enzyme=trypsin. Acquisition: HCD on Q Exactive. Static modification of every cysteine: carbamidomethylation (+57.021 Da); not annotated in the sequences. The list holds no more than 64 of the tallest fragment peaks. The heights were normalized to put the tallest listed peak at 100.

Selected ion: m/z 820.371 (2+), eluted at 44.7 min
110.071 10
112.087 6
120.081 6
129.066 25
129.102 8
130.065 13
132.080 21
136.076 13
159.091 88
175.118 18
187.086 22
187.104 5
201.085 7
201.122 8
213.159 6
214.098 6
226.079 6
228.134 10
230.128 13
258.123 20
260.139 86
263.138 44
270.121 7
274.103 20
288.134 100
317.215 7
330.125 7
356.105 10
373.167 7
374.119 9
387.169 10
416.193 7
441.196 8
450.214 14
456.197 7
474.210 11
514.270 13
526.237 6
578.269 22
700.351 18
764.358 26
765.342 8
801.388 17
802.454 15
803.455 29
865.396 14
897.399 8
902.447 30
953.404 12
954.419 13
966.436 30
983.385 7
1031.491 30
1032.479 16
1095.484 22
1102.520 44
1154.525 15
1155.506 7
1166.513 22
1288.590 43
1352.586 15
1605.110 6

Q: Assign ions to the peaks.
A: [(288.134, "b2"), (159.091, "imm(W)"), (260.139, "a2"), (1102.520, "y9-64"), (1031.491, "y8-64"), (902.447, "y7-64"), (966.436, "y7"), (764.358, "y5"), (1166.513, "y9"), (1095.484, "y8"), (578.269, "y4"), (258.123, "int. WA"), (175.118, "y1"), (700.351, "y5-64"), (1352.586, "y10"), (865.396, "y6"), (450.214, "y3"), (230.128, "int. WA-28"), (514.270, "y4-64"), (474.210, "b3"), (373.167, "int. WW"), (201.085, "int. AE"), (270.121, "b2-18"), (416.193, "int. TWQ"), (456.197, "b3-18"), (112.087, "imm(R-17)")]

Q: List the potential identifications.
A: TWWAETTWQM(+15.99)QR
Conf.: 99%

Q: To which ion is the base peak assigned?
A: Peak at m/z 288.134, assigned b2: the first 2 residues (TW), charge 1+.

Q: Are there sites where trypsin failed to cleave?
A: No site was missed.

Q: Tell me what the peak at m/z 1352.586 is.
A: At m/z 1352.586 the ion is y10, which denotes the last 10 residues (WAETTWQMQR), charge 1+.

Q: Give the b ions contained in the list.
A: b2 and b3.